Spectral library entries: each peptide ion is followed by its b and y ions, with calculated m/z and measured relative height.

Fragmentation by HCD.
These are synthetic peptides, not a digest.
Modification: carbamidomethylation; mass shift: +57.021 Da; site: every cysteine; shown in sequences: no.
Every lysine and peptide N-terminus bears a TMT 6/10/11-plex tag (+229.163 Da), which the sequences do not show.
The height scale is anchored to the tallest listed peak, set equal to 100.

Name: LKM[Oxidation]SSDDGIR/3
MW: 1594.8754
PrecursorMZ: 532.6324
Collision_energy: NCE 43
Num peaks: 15
175.12 51 y1
288.20 2 y2
343.25 13 b1
345.22 100 y3
350.76 11 b2++
424.28 1 b3++
460.25 33 y4
467.79 2 b4++
511.31 91 b5++
568.82 2 b6++
575.28 3 y5
626.34 3 b7++
654.85 3 b8++
662.31 9 y6
749.34 5 y7

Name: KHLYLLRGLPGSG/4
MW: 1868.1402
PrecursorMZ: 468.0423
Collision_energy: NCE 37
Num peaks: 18
163.07 46 y2
294.22 23 b1++
317.15 6 y4
362.75 81 b2++
419.29 50 b3++
461.64 33 b7+++
480.65 76 b8+++
500.82 35 b4++
518.34 86 b9+++
550.69 31 b10+++
557.36 23 b5++
569.70 100 b11+++
587.43 10 b1
598.71 6 b12+++
613.90 18 b6++
720.47 10 b8++
777.01 23 b9++
854.05 7 b11++

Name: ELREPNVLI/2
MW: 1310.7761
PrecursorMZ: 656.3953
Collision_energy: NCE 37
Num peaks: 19
132.10 8 y1
245.19 22 y2
344.25 2 y3
359.21 18 b1
379.22 19 b4++
427.75 9 b5++
472.30 9 b2
484.77 100 b6++
534.31 80 b7++
555.35 4 y5
590.85 78 b8++
628.40 7 b3
757.44 6 b4
840.49 5 y7
854.49 5 b5
953.58 16 y8
968.54 15 b6
1067.60 9 b7
1180.69 3 b8

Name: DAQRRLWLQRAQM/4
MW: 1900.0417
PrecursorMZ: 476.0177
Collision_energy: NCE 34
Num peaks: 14
150.06 21 y1
286.17 16 b5+++
345.20 100 b1
416.23 11 b2
423.59 5 b8+++
466.27 16 b9+++
485.29 5 b6++
505.26 5 y4
519.62 100 y12+++
541.98 37 b11+++
633.31 21 y5
698.90 5 b9++
746.40 11 y6
932.48 5 y7

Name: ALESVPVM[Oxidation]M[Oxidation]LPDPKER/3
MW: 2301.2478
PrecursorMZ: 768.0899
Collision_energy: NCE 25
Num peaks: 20
175.12 6 y1
301.21 4 b1
379.74 100 y4++
414.29 3 b2
485.78 4 y6++
542.32 2 y7++
543.33 4 b3
630.37 3 b4
689.36 2 y9++
729.43 17 b5
758.47 4 y4
787.42 7 y11++
880.47 3 y13++
925.56 2 b7
944.99 2 y14++
970.55 7 y6
1001.53 2 y15++
1064.58 4 b15++
1072.59 2 b8
1544.79 9 b12

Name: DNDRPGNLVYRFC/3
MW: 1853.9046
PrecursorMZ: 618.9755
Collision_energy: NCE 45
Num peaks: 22
179.05 100 y1
326.12 38 y2
345.20 69 b1
365.69 27 b4++
442.72 5 b6++
459.24 34 b2
482.22 13 y3
499.75 66 b7++
556.29 47 b8++
574.27 86 b3
605.82 28 b9++
641.33 16 y10++
645.28 34 y4
687.35 19 b10++
730.37 3 b4
744.35 27 y5
755.86 10 y12++
857.43 9 y6
971.48 9 y7
998.49 4 b7
1028.50 14 y8
1125.55 31 y9

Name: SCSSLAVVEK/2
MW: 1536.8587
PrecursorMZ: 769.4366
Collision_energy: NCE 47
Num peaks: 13
317.20 51 b1
376.28 57 y1
477.23 30 b2
505.32 31 y2
564.26 36 b3
604.39 19 y3
651.30 100 b4
703.46 7 y4
764.38 72 b5
774.49 7 y5
835.42 62 b6
934.49 13 b7
1033.55 3 b8